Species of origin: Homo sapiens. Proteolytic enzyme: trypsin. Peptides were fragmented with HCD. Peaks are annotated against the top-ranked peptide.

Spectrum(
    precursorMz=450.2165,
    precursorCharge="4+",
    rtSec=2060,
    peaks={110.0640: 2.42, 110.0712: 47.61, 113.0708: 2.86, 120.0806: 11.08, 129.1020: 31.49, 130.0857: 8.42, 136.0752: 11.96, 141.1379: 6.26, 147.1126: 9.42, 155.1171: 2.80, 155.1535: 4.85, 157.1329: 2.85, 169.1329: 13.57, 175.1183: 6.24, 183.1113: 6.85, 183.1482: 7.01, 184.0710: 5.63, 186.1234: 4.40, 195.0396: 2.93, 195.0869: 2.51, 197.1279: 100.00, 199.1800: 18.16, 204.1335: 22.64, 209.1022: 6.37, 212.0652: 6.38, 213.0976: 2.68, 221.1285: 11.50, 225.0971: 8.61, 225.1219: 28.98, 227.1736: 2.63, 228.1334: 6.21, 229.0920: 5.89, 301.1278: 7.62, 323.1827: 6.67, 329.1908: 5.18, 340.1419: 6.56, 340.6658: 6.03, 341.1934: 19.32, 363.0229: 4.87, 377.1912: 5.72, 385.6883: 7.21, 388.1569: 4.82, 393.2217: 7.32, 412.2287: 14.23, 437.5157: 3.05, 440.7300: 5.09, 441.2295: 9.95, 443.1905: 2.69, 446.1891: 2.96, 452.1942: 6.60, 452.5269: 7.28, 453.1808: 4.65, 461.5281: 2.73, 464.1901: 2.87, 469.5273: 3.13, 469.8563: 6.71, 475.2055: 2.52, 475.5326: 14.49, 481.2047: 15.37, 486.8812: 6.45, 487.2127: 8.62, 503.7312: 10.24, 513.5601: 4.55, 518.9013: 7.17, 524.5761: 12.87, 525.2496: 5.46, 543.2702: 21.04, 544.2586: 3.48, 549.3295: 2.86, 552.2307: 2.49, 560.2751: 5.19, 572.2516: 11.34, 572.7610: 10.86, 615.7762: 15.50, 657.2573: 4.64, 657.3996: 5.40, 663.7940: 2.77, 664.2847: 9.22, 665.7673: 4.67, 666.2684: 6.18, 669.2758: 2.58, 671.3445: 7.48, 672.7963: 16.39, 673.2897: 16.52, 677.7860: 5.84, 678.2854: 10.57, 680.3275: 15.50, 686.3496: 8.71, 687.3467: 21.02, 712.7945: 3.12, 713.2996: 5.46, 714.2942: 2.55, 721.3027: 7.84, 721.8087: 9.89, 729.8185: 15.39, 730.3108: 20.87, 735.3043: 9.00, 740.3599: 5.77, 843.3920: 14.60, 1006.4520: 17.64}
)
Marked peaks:
- immonium H, 110.07
- y1-H2O, 129.10
- y1-NH3, 130.09
- immonium Y, 136.08
- y1, 147.11
- y2-H2O, 186.12
- y2, 204.13
- y3-H2O, 323.18
- internal-HMA, 340.14
- y6²⁺, 340.67
- y3, 341.19
- y4, 412.23
- internal-NNSH, 453.18
- internal-HYY, 464.19
- y12³⁺, 486.88
- y12³⁺ iso1, 487.21
- y8²⁺, 503.73
- y13³⁺, 524.58
- y5, 543.27
- y10²⁺, 615.78
- y11-H2O²⁺, 663.79
- y11-NH3²⁺, 664.28
- y11²⁺, 672.80
- y6, 680.33
- y12-NH3²⁺, 721.30
- y12-NH3²⁺ iso1, 721.81
- y12²⁺, 729.82
- y7, 843.39
- y8, 1006.45
Candidate sequences: {"(ac)-ALLNNSHYYHMAHGK": "secure"}
Molecular formula: C80H116N24O22S
Monoisotopic mass: 1796.8417 Da
Precursor mass error: -2.7 ppm
Bond coverage: 12 of 14
Taxon: Homo sapiens
Measured neutral mass: 1796.837 Da
Stretches of unproven order: A1-L2, S6-H7